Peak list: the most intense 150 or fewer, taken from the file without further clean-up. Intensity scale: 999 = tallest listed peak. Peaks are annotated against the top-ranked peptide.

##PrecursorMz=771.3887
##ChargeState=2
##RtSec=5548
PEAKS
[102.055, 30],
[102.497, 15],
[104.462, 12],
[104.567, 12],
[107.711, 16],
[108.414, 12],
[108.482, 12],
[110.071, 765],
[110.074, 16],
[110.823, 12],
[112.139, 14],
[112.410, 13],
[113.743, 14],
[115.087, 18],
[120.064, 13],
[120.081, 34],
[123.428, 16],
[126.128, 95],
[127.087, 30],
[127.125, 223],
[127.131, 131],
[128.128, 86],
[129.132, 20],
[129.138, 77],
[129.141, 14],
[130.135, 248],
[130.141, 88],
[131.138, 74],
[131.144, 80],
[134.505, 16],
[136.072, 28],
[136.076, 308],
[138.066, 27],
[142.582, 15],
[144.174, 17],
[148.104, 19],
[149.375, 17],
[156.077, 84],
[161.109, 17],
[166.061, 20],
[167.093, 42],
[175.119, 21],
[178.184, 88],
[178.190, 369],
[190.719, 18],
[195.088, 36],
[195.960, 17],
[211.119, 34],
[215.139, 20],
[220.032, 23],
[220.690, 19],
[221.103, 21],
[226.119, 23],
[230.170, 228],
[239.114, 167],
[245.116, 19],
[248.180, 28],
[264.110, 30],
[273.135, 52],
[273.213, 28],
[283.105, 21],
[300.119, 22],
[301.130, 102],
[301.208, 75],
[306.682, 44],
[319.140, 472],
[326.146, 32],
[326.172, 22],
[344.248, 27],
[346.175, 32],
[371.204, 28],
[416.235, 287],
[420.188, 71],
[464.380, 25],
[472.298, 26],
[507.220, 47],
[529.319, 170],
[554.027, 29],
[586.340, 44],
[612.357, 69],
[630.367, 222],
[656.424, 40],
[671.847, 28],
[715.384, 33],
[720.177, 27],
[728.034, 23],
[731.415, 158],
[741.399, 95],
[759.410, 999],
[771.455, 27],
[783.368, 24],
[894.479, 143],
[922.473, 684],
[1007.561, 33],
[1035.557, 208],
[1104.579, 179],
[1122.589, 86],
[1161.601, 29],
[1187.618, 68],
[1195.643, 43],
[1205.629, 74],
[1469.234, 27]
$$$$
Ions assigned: 319.140 y2 +HY; 420.188 y3 +T; 507.220 y4 +S; 783.368 y6 +YL; 301.208 b1 +(+229.16)-A; 416.235 b2 +D; 529.319 b3 +L; 630.367 b4 +T; 759.410 b5 +E; 922.473 b6 +Y; 1035.557 b7 +L; 1122.589 b8 +S; 301.130 y2-H2O; 612.357 b4-H2O; 741.399 b5-H2O; 1104.579 b8-H2O; 1205.629 b9-H2O; 671.847 b10-H2O(2+); 273.213 a1; 731.415 a5; 894.479 a6; 1007.561 a7; 211.119 internal TH-CO; 215.139 internal LT; 221.103 internal TH-H2O; 239.114 internal TH; 326.146 internal STH; 102.055 E immonium; 110.071 H immonium; 136.076 Y immonium; 230.170 intact tag; 126.128 tag reporter; 127.125 tag reporter; 127.131 tag reporter; 128.128 tag reporter; 129.132 tag reporter; 129.138 tag reporter; 129.141 tag reporter; 130.135 tag reporter; 130.141 tag reporter; 131.138 tag reporter; 131.144 tag reporter
Best match: (+229.16)-ADLTEYLSTHY (prob. 0.99)
PTMs: a TMT 6/10/11-plex tag on the N-terminus
Chemical formula: C67[13C]4H105N14[15N]O23
Precursor mass error: +1.0 ppm
Matched intensity: 78%
Bonds covered: 9 of 10
Protein match: Cytochrome b-c1 complex subunit 1, mitochondrial (UQCRC1, P31930)
Protein positions: 214-224
Order not shown by the fragments: H10-Y11

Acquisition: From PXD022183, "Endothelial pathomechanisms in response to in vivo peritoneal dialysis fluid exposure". Species of origin: Homo sapiens. The digesting enzyme was trypsin. The peptide ions were fragmented by HCD; the mass spectrometer was Q Exactive.